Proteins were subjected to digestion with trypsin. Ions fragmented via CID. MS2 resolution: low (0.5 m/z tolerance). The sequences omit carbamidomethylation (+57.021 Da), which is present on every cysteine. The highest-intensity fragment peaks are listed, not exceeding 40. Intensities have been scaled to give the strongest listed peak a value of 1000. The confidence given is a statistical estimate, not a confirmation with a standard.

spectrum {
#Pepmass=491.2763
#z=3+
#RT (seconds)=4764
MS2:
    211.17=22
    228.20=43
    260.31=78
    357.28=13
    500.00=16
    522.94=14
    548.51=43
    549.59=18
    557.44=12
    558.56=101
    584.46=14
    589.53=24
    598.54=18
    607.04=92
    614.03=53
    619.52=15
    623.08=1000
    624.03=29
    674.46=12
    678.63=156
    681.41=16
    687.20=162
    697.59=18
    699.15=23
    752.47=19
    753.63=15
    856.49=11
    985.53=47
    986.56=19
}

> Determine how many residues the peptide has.
Number of residues: 13.

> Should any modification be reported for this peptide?
Negative.

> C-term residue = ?
Lysine, written K.

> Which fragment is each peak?
260.31: y2 +LK; 674.46: y6; 558.56: y10^2; 623.08: y11^2 +E; 687.20: y12^2 +Q; 228.20: b2 +VQ; 699.15: b6; 607.04: b11^2; 614.03: y11-H2O^2; 211.17: b2-NH3

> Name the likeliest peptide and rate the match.
VQEADRVSLVDLK - very strong

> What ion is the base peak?
The ion y11^2 gives the peak at m/z 623.08; it corresponds to the last 11 residues (EADRVSLVDLK), charge 2+.

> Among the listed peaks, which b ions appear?
b2, b6 and b11.